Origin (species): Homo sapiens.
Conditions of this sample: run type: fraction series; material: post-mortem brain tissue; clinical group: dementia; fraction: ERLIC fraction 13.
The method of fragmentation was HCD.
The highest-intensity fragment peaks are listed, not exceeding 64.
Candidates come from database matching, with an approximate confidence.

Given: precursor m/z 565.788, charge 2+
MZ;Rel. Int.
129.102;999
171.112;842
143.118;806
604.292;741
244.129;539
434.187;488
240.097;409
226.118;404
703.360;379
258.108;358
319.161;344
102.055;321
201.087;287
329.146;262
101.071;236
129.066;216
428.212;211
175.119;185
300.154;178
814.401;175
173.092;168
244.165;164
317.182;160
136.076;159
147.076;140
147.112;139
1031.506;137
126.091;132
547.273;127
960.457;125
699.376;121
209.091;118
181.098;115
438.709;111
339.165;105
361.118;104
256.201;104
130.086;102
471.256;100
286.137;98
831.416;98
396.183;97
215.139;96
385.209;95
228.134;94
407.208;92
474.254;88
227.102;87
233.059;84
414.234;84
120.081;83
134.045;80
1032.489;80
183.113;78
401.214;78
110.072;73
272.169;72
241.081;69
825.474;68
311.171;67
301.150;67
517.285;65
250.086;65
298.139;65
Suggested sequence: VAEQVGIDKGD, probability 0.99
Modifications: none
Molecular formula: C47H79N13O19
Calculated mass: 1129.5615 Da
Cleavages seen: 9 of 10
Protein's organism: Homo sapiens
Measured neutral mass: 1129.561 Da
Residues the ladder does not order: K9-G10
Ions assigned: Imm-Q (101.071); Imm-E (102.055); y1 (134.045); a2 (143.118); b2 (171.112); int(GID) (286.137); b3 (300.154); y3-H2O (301.150); y3 (319.161); int(AEQ) (329.146); int(VGID) (385.209); y8-H2O^2 (407.208); int(GIDK) (414.234); b4 (428.212); y4 (434.187); y5 (547.273); y6 (604.292); y7 (703.360); y8-NH3 (814.401); y8 (831.416); y9 (960.457); y10 (1031.506)